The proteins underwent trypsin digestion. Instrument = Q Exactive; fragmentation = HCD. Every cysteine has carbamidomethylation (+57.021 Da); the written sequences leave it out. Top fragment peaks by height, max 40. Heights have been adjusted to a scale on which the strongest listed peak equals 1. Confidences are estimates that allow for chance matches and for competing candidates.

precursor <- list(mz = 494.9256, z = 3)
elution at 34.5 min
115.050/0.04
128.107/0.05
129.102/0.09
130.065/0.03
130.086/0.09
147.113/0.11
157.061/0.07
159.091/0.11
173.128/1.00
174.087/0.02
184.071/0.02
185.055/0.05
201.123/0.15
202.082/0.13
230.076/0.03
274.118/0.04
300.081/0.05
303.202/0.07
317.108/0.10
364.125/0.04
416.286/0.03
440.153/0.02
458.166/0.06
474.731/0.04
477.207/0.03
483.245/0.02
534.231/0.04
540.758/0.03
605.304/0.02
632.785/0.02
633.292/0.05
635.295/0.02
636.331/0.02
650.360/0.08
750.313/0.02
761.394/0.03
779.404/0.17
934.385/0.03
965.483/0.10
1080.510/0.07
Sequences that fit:
#1 IDPEAAHIVFNEK 60%
Fragment matches: y1-H2O at 129.10 | y1-NH3 at 130.09 | y1 at 147.11 | a2 at 201.12 | y5 at 636.33